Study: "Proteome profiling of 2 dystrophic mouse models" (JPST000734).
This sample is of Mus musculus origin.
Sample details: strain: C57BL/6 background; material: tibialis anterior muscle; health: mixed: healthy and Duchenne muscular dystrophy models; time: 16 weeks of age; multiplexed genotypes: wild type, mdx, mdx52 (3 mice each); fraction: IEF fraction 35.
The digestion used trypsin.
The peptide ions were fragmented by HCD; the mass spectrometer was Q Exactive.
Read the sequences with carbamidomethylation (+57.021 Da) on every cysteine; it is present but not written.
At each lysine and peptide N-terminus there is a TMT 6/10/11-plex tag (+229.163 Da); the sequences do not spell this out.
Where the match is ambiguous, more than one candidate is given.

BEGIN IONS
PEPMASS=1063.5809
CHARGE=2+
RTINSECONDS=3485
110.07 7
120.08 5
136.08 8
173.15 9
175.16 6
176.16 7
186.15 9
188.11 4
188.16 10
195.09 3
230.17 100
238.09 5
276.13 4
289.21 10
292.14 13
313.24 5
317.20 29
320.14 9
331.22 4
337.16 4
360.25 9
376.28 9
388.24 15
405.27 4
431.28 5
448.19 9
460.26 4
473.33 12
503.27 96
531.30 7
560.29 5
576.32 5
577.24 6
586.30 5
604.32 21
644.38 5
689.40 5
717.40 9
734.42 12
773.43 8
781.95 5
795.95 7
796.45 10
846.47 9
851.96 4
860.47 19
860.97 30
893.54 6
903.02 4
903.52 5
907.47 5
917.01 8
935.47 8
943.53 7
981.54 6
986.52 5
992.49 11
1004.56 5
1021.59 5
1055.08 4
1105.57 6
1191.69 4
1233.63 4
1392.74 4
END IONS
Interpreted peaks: F immonium at 120.08; intact tag at 230.17; y2-H2O at 276.13; a1 at 289.21; b1 at 317.20; a2 at 360.25; b2 at 388.24; b3 at 503.27; a4 at 576.32; b4-H2O at 586.30; b4 at 604.32; a5 at 689.40; b5 at 717.40; b10++ at 795.95; b10++ iso1 at 796.45; b11-NH3++ at 851.96; b11++ at 860.47; b11++ iso1 at 860.97; y5 at 893.54; a6 at 907.47; b12++ at 917.01; b6 at 935.47; b7 at 992.49; y6-NH3 at 1004.56; y6 at 1021.59; precursor-NH3++ at 1055.08; b8 at 1105.57; y8 at 1191.69; b9 at 1233.63; y9-NH3 at 1392.74
First choice: SADTLW[+31.9898]GIQKELQF
ID confidence: 90%
Modifications: dioxidation on W6
Molecular formula: C91[13C]8H154N20[15N]2O29
Calculated mass: 2125.1461 Da
Error: +0.5 ppm
Matched intensity: 66%
Bond coverage: 12 of 13
Protein match: L-lactate dehydrogenase A chain (Ldha, P06151)
Position in protein: 319-332
Residues the ladder does not order: Q13-F14